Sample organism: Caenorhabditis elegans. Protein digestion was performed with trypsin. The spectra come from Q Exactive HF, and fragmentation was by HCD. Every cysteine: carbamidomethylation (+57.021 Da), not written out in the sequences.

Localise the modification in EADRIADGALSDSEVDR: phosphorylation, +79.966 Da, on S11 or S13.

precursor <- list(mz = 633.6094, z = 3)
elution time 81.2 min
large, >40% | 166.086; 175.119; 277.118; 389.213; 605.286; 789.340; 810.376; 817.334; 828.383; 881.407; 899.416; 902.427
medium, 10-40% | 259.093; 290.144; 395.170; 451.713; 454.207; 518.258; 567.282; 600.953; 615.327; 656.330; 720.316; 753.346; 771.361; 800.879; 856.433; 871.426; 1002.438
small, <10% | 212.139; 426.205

Take y5 at 605.286 and y6 at 720.316: this evidence fits S11 and not S13. EADRIADGALS[Phospho]DSEVDR, with S11 as the site.

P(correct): 0.99
Peak labels: 789.340 is y7-H3PO4, 899.416 is b9, 175.119 is y1, 902.427 is y8-H3PO4, 828.383 is b8, 605.286 is y5, 881.407 is b9-H2O, 810.376 is b8-H2O, 389.213 is y3, 871.426 is a9, 771.361 is b7, 518.258 is y4, 451.713 is y8-H3PO4++, 567.282 is b5-H2O, 720.316 is y6, 753.346 is b7-H2O, 395.170 is y7-H3PO4++, 656.330 is b6, 454.207 is b4-H2O, 600.953 is precursor-H3PO4+++, 800.879 is y15-H3PO4++, 290.144 is y2